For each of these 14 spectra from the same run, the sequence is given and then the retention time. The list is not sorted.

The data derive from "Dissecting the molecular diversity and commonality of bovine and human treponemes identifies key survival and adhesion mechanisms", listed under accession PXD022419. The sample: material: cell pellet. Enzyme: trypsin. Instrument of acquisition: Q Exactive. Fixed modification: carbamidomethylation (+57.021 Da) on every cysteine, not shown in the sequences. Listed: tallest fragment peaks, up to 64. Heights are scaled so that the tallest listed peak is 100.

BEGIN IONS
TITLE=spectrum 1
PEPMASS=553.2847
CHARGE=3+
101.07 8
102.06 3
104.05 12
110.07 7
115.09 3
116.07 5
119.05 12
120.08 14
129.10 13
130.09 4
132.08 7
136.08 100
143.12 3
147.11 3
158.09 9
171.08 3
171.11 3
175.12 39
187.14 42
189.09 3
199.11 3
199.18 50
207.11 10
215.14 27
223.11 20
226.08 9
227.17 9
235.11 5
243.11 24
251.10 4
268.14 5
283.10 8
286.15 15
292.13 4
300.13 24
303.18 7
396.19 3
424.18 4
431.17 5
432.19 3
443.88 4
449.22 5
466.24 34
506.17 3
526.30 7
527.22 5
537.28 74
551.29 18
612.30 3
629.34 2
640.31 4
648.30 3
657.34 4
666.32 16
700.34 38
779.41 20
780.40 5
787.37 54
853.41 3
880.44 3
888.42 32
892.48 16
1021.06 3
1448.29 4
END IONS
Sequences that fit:
#1 LINQGMITSYAYQR 99%
Labelled peaks:
y1	175.12
y2	303.18
y3	466.24
y4	537.28
y5	700.34
y6	787.37
y7	888.42
b2	227.17
b5	526.30
b6	657.34
y1-NH3	158.09
y2-NH3	286.15
y3-NH3	449.22
b6-NH3	640.31
a2	199.18
a6	629.34
internal TS-H2O	171.08
internal IT-CO	187.14
internal TS	189.09
internal YA-CO	207.11
internal IT	215.14
internal SY-CO	223.11
internal YA	235.11
internal NQ	243.11
internal SY	251.10
internal YQ	292.13
internal NQG	300.13
internal NQGM	431.17
Imm-Q	101.07
Imm-M	104.05
Imm-Y	136.08
RT (min): 51.3

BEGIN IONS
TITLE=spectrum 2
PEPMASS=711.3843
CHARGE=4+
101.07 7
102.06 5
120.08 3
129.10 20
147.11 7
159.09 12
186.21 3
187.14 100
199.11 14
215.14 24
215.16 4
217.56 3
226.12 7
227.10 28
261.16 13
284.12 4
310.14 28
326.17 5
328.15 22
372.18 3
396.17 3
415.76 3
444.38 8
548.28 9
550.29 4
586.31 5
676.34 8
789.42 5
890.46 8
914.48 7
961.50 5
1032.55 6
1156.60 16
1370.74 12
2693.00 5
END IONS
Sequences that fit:
#1 TIEELAKEIEITPETLAATLQTWNK 99%
Labelled peaks:
y1	147.11
y2	261.16
y4	548.28
y5	676.34
y6	789.42
y7	890.46
y8	961.50
y9	1032.55
b2	215.14
b5	586.31
b8	914.48
b10	1156.60
b12	1370.74
y1-H2O	129.10
b3-H2O	326.17
a2	187.14
internal TP	199.11
internal PE	227.10
internal TPE-H2O	310.14
internal TPE	328.15
internal IEE	372.18
Imm-Q	101.07
Imm-E	102.06
Imm-W	159.09
RT (min): 86.7

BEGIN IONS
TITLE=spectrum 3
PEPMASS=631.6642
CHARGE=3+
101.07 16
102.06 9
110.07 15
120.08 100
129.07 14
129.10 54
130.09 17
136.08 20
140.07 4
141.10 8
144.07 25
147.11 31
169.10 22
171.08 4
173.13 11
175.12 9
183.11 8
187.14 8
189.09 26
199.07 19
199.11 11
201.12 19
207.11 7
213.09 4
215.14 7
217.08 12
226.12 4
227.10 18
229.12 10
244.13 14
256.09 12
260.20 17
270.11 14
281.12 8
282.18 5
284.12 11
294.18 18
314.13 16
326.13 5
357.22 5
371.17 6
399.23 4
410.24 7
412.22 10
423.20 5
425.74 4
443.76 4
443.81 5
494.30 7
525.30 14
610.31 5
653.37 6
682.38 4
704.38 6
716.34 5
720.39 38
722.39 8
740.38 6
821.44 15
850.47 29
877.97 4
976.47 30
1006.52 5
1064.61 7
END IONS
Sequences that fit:
#1 KDPALQSFGQTPESLFK 99%
Labelled peaks:
y1	147.11
y2	294.18
y4	494.30
y6	720.39
y7	821.44
y9	1006.52
b2	244.13
b4	412.22
b5	525.30
b6	653.37
y1-H2O	129.10
y1-NH3	130.09
b2-H2O	226.12
b2-NH3	227.10
b7-H2O	722.39
internal PAL	282.18
internal DPA	284.12
internal PES	314.13
internal PALQ	410.24
Imm-Q	101.07
Imm-E	102.06
Imm-F	120.08
RT (min): 55.3

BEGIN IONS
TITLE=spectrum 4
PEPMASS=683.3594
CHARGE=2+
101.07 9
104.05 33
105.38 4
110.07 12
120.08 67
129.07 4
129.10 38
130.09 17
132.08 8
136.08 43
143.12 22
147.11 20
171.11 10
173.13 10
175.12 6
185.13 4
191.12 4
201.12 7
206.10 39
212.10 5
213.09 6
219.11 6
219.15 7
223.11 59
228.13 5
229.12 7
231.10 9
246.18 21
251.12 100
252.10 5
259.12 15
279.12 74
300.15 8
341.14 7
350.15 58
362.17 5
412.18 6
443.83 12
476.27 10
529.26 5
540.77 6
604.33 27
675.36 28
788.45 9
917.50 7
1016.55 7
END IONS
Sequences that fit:
#1 MFAVEIAGATEVK 99%
Labelled peaks:
y1	147.11
y2	246.18
y4	476.27
y6	604.33
y7	675.36
y8	788.45
y9	917.50
y10	1016.55
b2	279.12
b3	350.15
y1-H2O	129.10
y1-NH3	130.09
a2	251.12
internal AG-CO	101.07
internal AG	129.07
internal AV-CO	143.12
internal AV	171.11
internal IA	185.13
internal FA-CO	191.12
internal VE-CO	201.12
internal TE-H2O	213.09
internal FA	219.11
internal VE	229.12
internal TE	231.10
internal AVE	300.15
Imm-M	104.05
Imm-F	120.08
RT (min): 55.3

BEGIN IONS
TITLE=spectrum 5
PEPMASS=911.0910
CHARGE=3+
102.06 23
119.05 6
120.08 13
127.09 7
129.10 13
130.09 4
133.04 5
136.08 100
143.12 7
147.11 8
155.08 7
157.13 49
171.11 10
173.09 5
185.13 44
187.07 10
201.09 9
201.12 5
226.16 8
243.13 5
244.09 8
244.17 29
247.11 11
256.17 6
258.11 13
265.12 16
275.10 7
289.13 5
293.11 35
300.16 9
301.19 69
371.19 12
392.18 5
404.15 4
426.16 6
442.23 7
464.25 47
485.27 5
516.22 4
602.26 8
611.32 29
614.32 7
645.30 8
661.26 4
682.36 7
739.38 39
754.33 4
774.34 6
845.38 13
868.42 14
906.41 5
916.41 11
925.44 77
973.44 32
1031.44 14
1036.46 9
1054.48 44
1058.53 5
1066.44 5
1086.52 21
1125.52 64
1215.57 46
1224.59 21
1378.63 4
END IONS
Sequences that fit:
#1 ALADACKDAGLEYEVAEGEGAFYGPK 99%
Labelled peaks:
y1	147.11
y2	244.17
y3	301.19
y4	464.25
y5	611.32
y6	682.36
y7	739.38
y8	868.42
y9	925.44
y10	1054.48
y11	1125.52
y12	1224.59
b2	185.13
b3	256.17
b4	371.19
b5	442.23
b6	602.26
b8	845.38
b9	916.41
b10	973.44
b11	1086.52
b12	1215.57
b13	1378.63
b14^2	754.33
y1-H2O	129.10
y1-NH3	130.09
y2-H2O	226.16
y10-H2O	1036.46
a2	157.13
a11	1058.53
internal GP-CO	127.09
internal GL-CO	143.12
internal GP	155.08
internal GL	171.11
internal AE-CO	173.09
internal AD	187.07
internal AE	201.09
internal LE	243.13
internal DAG	244.09
internal ADA	258.11
internal EY-CO	265.12
internal EY-H2O	275.10
internal CK	289.13
internal EY	293.11
internal LAD	300.16
internal YEV	392.18
Imm-E	102.06
Imm-F	120.08
Imm-C(cam)	133.04
Imm-Y	136.08
RT (min): 59.2

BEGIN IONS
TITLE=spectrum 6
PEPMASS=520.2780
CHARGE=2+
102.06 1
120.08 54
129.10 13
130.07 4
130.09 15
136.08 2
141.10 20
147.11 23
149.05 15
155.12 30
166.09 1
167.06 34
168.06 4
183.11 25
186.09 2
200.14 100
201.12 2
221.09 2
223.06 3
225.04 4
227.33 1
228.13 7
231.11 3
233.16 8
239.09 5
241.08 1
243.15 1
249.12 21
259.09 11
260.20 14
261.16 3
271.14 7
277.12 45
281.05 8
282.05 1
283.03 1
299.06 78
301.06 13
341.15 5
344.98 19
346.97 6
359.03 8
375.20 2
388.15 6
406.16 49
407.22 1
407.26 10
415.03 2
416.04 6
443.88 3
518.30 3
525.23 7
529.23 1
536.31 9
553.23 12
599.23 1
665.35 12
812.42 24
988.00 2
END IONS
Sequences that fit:
#1 NIFEEFIK 99%
Labelled peaks:
y1	147.11
y2	260.20
y3	407.26
y4	536.31
y5	665.35
y6	812.42
b2	228.13
b3	375.20
y1-H2O	129.10
y1-NH3	130.09
y4-H2O	518.30
a2	200.14
internal FEE-H2O	388.15
internal FEE	406.16
internal FEEF	553.23
Imm-E	102.06
Imm-F	120.08
RT (min): 65.4

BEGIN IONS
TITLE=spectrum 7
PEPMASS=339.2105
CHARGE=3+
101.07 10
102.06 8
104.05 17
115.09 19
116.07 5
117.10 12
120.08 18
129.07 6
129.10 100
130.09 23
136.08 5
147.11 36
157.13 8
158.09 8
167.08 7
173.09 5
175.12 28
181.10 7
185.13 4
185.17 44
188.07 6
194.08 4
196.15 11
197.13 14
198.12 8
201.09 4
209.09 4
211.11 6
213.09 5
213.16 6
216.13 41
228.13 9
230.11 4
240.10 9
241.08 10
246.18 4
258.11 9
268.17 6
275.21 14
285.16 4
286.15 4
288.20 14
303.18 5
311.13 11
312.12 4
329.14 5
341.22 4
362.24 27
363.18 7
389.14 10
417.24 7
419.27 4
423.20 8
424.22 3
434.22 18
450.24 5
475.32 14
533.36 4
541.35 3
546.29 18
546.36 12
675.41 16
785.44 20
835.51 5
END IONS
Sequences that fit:
#1 LVQEALSKK 99%
Labelled peaks:
y1	147.11
y2	275.21
y3	362.24
y4	475.32
y5	546.36
y6	675.41
b2	213.16
b3	341.22
y1-H2O	129.10
y1-NH3	130.09
a2	185.17
internal QEA-H2O	311.13
internal QEA	329.14
Imm-E	102.06
RT (min): 22.1

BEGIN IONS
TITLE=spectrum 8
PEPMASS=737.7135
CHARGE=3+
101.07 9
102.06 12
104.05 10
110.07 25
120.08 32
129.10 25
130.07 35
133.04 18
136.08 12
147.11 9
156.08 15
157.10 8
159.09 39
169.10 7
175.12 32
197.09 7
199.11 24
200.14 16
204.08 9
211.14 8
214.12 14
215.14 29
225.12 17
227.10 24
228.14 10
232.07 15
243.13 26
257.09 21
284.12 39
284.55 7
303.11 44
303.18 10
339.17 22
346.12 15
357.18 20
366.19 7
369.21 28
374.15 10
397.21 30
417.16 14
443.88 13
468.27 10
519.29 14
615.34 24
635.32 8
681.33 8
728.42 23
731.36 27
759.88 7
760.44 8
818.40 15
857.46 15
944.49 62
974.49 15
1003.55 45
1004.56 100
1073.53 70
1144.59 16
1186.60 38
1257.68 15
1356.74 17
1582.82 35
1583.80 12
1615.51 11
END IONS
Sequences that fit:
#1 VNCAALPEGLLESELFGHVR 99%
Labelled peaks:
y1	175.12
y4	468.27
y5	615.34
y6	728.42
y7	857.46
y8	944.49
y9	1073.53
y10	1186.60
y12	1356.74
y14	1582.82
b2	214.12
b3	374.15
b2-NH3	197.09
internal PEG	284.12
internal CAA	303.11
internal NCA	346.12
internal LPEG	397.21
internal NCAA	417.16
Imm-E	102.06
Imm-H	110.07
Imm-F	120.08
Imm-C(cam)	133.04
RT (min): 69.0

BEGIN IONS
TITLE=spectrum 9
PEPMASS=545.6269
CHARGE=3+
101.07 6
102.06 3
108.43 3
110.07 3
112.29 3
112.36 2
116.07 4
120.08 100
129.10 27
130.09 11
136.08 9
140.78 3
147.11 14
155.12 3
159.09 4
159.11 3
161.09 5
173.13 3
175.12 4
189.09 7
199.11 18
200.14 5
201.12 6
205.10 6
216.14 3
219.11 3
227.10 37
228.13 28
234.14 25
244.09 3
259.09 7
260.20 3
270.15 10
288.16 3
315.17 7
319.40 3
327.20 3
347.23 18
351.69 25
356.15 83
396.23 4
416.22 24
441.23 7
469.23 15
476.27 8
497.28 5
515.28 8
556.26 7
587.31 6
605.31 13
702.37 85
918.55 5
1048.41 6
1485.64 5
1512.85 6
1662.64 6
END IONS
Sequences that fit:
#1 TSVQVFASLPEEISK 99%
Labelled peaks:
y1	147.11
y2	234.14
y3	347.23
y4	476.27
y5	605.31
y6	702.37
y6^2	351.69
b2	189.09
b4	416.22
b5	515.28
y1-H2O	129.10
y1-NH3	130.09
y2-H2O	216.14
y5-H2O	587.31
b3-H2O	270.15
a2	161.09
internal SL-CO	173.13
internal PE-CO	199.11
internal VQ-CO	200.14
internal SL	201.12
internal FA	219.11
internal PE	227.10
internal VQ	228.13
internal EE	259.09
internal SVQ	315.17
internal VQV	327.20
internal PEE	356.15
internal LPEE	469.23
internal PEEIS	556.26
Imm-Q	101.07
Imm-E	102.06
Imm-F	120.08
RT (min): 60.6

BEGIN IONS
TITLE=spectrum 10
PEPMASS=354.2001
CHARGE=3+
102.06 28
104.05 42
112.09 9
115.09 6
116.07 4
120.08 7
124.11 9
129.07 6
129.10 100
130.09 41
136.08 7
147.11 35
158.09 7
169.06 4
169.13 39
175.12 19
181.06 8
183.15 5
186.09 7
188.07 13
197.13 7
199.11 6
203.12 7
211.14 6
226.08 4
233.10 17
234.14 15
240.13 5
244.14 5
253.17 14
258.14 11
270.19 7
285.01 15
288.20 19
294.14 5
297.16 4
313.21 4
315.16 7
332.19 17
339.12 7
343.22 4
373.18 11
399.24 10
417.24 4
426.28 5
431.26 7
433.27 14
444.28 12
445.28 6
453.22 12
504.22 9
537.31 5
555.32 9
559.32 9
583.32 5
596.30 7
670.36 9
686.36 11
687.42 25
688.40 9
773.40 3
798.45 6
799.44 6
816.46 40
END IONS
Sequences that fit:
#1 IMESRPLSK 99%
Labelled peaks:
y1	147.11
y2	234.14
y4	444.28
y6	687.42
y7	816.46
y1-H2O	129.10
y1-NH3	130.09
y7-H2O	798.45
y7-NH3	799.44
internal ESR	373.18
internal MESR	504.22
Imm-E	102.06
Imm-M	104.05
Imm-R-NH3	112.09
RT (min): 22.9

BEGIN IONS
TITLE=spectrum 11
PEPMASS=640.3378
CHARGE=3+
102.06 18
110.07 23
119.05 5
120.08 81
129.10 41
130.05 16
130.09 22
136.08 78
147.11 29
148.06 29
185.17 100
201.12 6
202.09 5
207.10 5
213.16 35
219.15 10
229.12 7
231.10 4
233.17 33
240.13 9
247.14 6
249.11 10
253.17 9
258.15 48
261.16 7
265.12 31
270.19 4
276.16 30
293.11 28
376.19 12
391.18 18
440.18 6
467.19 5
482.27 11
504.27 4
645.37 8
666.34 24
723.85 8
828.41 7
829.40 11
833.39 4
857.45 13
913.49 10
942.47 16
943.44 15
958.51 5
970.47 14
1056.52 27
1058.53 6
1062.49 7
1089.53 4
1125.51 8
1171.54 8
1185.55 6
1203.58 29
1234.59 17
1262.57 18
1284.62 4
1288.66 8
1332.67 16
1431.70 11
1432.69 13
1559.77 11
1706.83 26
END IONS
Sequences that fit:
#1 IVFIDIRPDTMNIDEK 99%
Labelled peaks:
y1	147.11
y2	276.16
y3	391.18
y4	504.27
y9	1062.49
y11^2	666.34
y12^2	723.85
y13	1559.77
y14	1706.83
b2	213.16
y1-H2O	129.10
y1-NH3	130.09
y2-H2O	258.15
a2	185.17
internal FID	376.19
internal DIRP	482.27
Imm-E	102.06
Imm-F	120.08
RT (min): 60.8

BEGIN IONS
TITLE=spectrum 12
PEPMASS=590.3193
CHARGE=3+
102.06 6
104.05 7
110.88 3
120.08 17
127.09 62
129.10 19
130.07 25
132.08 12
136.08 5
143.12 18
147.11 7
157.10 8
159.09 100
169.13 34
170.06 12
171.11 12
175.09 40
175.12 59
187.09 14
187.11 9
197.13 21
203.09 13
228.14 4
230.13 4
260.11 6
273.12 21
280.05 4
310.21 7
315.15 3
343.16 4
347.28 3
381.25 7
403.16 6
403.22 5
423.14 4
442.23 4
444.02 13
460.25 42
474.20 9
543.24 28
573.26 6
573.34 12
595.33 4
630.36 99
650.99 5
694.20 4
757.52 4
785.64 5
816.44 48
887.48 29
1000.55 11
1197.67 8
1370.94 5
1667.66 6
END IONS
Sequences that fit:
#1 AMGVDVPVLAWGIGIDR 99%
Labelled peaks:
y1	175.12
y3	403.22
y4	460.25
y5	573.34
y6	630.36
y7	816.44
y8	887.48
y9	1000.55
b2	203.09
b3	260.11
b5	474.20
b6	573.26
y2-NH3	273.12
y4-H2O	442.23
a2	175.09
internal GV-CO	129.10
internal GI-CO	143.12
internal GV	157.10
internal VP-CO	169.13
internal GI	171.11
internal VP	197.13
internal GIG	228.14
internal PVL	310.21
internal AWG	315.15
internal PVLA	381.25
internal MGVD	403.16
Imm-M	104.05
Imm-W	159.09
RT (min): 78.6

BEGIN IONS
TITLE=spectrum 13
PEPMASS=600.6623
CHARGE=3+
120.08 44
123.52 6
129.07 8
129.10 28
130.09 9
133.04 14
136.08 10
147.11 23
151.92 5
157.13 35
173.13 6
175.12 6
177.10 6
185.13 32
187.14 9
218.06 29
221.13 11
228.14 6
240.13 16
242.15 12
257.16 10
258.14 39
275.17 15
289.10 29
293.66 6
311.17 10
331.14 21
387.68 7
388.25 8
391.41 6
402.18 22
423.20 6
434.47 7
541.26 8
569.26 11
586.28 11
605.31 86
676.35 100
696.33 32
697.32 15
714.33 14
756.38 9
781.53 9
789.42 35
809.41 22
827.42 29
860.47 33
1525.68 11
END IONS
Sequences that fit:
#1 AGTENLAGIIALAGCLQK 99%
Labelled peaks:
y1	147.11
y2	275.17
y3	388.25
y5	605.31
y6	676.35
y7	789.42
y8	860.47
b2	129.07
b6	586.28
b8	714.33
b9	827.42
y1-H2O	129.10
y1-NH3	130.09
y2-H2O	257.16
y2-NH3	258.14
b6-NH3	569.26
b8-H2O	696.33
b8-NH3	697.32
b9-H2O	809.41
internal LA-CO	157.13
internal LA	185.13
internal GC	218.06
internal NL	228.14
internal LQ	242.15
internal AGC	289.10
internal GCL	331.14
internal CLQ	402.18
Imm-C(cam)	133.04
RT (min): 73.2

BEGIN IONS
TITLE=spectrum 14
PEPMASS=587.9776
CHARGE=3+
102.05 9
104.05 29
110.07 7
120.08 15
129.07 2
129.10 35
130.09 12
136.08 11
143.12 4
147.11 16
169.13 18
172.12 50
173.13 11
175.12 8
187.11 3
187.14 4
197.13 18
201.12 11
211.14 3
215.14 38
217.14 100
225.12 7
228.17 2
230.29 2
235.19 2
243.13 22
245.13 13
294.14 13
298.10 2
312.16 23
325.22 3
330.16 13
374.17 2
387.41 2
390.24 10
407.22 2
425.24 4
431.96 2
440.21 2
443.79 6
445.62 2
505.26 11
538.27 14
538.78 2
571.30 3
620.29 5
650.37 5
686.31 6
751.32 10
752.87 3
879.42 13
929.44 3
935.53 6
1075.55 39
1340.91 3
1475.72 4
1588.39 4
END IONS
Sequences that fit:
#1 MIEISIPVKMDDGSVK 99%
Labelled peaks:
y1	147.11
y4	390.24
y5	505.26
y6	620.29
y7	751.32
y8	879.42
y8^2	440.21
y10	1075.55
y10^2	538.27
b2	245.13
b3	374.17
y1-H2O	129.10
y1-NH3	130.09
y2-H2O	228.17
y4-NH3^2	187.11
a2	217.14
internal PV-CO	169.13
internal IS-CO	173.13
internal PV	197.13
internal IS	201.12
internal IP	211.14
internal IE-CO	215.14
internal IE-H2O	225.12
internal IE	243.13
internal EIS-H2O	312.16
internal PVK	325.22
internal EIS	330.16
internal PVKMDD	686.31
Imm-E	102.05
Imm-M	104.05
RT (min): 57.7